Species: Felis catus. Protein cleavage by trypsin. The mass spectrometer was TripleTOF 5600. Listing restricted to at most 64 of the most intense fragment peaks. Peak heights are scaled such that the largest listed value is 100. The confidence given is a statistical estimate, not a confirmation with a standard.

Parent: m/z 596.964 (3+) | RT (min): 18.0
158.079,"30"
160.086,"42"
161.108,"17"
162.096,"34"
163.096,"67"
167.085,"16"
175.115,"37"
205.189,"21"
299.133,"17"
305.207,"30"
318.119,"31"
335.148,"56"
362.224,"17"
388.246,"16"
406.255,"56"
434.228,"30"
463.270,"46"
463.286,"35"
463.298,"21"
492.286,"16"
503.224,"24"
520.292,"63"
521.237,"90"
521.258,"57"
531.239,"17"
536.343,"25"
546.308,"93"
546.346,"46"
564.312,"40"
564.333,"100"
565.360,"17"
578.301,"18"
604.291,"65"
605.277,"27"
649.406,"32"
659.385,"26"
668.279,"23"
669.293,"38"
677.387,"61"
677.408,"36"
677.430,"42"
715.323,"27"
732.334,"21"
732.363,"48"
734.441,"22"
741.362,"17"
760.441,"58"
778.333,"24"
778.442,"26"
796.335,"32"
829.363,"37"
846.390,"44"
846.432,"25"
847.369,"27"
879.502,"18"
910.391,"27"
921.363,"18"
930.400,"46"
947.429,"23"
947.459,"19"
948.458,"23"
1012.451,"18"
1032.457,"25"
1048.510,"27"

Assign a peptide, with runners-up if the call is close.
  [iTRAQ8plex]-TGTLTTNQM[Oxidation]SVC[Carbamidomethyl]R, 0.99

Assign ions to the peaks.
175.115 → y1
318.119 → y2-NH3
335.148 → y2
406.255 → b1
463.286 → b2
521.258 → y4
536.343 → a3
546.308 → b3-H2O
564.333 → b3
604.291 → y10-H2O++
659.385 → b4-H2O
668.279 → y5
677.408 → b4
760.441 → b5-H2O
778.333 → y6-H2O
778.442 → b5
796.335 → y6
879.502 → b6
910.391 → y7
947.429 → y8-CH4SO

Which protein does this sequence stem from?
Sarcoplasmic/endoplasmic reticulum calcium ATPase 2 (ATP2A2, Q00779), residues 353 to 365; number of other genes with the same peptide: 1.